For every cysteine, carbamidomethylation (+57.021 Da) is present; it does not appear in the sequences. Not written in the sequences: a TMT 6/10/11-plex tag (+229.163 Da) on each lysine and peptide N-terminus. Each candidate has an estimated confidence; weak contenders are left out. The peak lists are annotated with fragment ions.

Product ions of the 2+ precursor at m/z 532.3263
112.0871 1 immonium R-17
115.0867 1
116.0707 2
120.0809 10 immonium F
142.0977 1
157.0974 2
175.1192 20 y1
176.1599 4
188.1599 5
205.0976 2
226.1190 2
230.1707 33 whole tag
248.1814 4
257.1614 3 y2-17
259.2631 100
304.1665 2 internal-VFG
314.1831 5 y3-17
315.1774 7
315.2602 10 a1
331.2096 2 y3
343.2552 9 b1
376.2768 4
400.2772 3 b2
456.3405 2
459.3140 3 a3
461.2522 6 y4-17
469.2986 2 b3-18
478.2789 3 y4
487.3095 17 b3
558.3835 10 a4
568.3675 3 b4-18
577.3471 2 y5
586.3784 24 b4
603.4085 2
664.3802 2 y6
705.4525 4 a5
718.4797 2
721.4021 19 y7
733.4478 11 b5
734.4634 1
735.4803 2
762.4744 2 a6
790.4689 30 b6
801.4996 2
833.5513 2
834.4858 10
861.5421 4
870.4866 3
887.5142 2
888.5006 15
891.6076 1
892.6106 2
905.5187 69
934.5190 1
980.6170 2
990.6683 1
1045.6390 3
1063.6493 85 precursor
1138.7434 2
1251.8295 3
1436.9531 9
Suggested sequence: LGSVFGVR (99%)
Mods: only the fixed ones
Matched intensity: 54%
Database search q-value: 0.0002
Taxon: Bacillus subtilis
Measured neutral mass: 1062.638 Da
Order taken from the database: none

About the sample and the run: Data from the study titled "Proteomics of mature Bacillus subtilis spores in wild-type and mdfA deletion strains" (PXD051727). Sample organism: Bacillus subtilis PY79. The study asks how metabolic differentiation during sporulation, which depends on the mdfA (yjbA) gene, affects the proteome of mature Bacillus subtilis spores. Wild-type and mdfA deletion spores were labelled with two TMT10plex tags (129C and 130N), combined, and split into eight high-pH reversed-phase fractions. Enzyme: trypsin. Instrument for these spectra: Orbitrap Fusion.